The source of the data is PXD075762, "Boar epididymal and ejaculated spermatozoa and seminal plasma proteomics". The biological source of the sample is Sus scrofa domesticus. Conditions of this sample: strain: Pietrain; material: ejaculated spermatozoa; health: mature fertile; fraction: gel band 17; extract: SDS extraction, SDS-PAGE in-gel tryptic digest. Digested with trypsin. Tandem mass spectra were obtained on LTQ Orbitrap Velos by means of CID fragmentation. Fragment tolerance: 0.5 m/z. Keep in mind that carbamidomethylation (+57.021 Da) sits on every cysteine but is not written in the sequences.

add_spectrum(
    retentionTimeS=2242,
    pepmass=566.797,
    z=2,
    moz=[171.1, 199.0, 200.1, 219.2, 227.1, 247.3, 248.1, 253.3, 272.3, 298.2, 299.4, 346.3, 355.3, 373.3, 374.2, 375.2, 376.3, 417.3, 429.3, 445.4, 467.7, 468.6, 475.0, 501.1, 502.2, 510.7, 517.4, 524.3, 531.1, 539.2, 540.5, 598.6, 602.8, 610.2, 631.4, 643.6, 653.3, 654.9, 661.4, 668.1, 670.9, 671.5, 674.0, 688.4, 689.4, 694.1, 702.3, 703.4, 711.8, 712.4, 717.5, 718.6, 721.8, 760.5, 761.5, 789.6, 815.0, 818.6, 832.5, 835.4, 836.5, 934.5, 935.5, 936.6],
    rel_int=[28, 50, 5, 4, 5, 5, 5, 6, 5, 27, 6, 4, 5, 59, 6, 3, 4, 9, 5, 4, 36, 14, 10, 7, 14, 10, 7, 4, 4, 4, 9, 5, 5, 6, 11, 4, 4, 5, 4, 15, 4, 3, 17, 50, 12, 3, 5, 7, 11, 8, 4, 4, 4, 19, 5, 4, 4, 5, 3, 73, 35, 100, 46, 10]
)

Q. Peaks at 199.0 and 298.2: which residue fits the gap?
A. Delta = 99.2; match: valine (V) (residue mass 99.1).

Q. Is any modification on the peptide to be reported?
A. Negative.

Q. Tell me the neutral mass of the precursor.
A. 1131.579 Da, calculated as (m/z − 1.00728) × 2.

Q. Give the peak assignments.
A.
- 171.1: a2
- 199.0: b2
- 298.2: b3
- 373.3: y3
- 374.2: y3 iso1
- 417.3: a4
- 445.4: b4
- 467.7: y8(2+)
- 502.2: y4
- 631.4: b6
- 688.4: y6
- 689.4: y6 iso1
- 760.5: b7
- 761.5: b7 iso1
- 835.4: y7
- 836.5: y7 iso1
- 934.5: y8
- 935.5: y8 iso1

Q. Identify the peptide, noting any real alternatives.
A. VVVFEGEPEK - high

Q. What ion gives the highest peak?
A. m/z 934.5 is due to y8, that is, the last 8 residues (VFEGEPEK), charge 1+.

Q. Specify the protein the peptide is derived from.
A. Peroxiredoxin-5 (PRDX5, A0A8D0VPF4), residues 21 to 30; the same sequence is also encoded elsewhere (other genes: 1).

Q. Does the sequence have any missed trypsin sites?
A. None were missed.

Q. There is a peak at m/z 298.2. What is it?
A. You are looking at b3 at m/z 298.2, which corresponds to the first 3 residues (VVV), charge 1+.